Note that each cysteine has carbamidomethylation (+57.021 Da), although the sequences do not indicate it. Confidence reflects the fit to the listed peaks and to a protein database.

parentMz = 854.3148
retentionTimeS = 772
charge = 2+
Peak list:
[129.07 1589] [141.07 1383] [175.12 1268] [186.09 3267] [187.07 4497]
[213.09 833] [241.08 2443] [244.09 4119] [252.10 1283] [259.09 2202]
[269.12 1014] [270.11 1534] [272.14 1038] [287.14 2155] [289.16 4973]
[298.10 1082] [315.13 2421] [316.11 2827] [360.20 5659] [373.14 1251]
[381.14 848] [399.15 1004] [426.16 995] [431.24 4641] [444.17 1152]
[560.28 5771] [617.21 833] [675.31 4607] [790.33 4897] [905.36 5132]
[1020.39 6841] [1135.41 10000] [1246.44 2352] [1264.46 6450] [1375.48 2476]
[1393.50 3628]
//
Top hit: AGGEEEDDDDDEAAGGR
How sure: secure
Formula: C63H94N20O36 | Calculated mass: 1706.6140 Da | Mass error: +0.6 ppm | Explained intensity: 92% | Measured neutral mass: 1706.615 Da | Stretches of unproven order: A1-G2
Peak annotations: 175.12 -> y1; 289.16 -> y3; 360.20 -> y4; 431.24 -> y5; 560.28 -> y6; 675.31 -> y7; 790.33 -> y8; 905.36 -> y9; 1020.39 -> y10; 1135.41 -> y11; 1264.46 -> y12; 1393.50 -> y13; 129.07 -> b2; 186.09 -> b3; 315.13 -> b4; 444.17 -> b5; 272.14 -> y3-NH3; 1246.44 -> y12-H2O; 1375.48 -> y13-H2O; 426.16 -> b5-H2O; 287.14 -> a4; 187.07 -> internal GE; 241.08 -> internal EE-H2O; 244.09 -> internal GGE; 259.09 -> internal EE; 298.10 -> internal GEE-H2O; 316.11 -> internal GEE; 373.14 -> internal GGEE

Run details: Derived from Homo sapiens. MS2 fragmentation method: HCD.